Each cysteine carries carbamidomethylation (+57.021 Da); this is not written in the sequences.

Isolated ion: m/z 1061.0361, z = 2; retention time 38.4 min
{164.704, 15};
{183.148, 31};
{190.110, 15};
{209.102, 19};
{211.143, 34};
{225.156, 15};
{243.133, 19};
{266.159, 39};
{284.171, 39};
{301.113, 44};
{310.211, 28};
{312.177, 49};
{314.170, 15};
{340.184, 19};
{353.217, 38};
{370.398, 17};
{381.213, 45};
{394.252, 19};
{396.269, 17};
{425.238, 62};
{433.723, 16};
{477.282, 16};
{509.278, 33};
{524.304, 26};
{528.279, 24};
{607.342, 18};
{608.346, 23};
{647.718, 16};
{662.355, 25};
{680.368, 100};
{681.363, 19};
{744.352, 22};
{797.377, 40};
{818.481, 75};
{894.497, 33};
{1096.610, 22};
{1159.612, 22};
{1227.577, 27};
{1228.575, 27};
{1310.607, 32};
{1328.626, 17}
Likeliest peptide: (-17.03)-QVAVFDTAFHQTIPVEAHK
Assignment confidence: probable
Alternative assignments: none
Chemical formula: C98H145N25O28
Matched intensity: 46%
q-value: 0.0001
Protein: Acetate kinase (ackA, A5FE24)
Precursor neutral mass: 2120.058 Da
Residues whose order the peaks leave open: Q1-V4, D6-T7, A8-F9, H10-Q11, P14-A17, H18-K19
Annotated peaks:
  266.159 y2-H2O
  284.171 y2
  310.211 internal IPV
  353.217 a4
  381.213 b4
  528.279 b5
  662.355 y6-H2O
  680.368 y6
  744.352 b7
  797.377 b8-H2O
  894.497 y8
  1159.612 y10
  1227.577 b11
  1228.575 b11 M+1
  1310.607 b12-H2O
  1328.626 b12

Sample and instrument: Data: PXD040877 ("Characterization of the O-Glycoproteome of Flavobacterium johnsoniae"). Sample species: Flavobacterium johnsoniae UW101. Sample details: strain: UW101; material: soluble fraction; extract: SDS-PAGE gel bands, trypsin digest. Protease for the digest: trypsin. Data acquired on Orbitrap Fusion Lumos.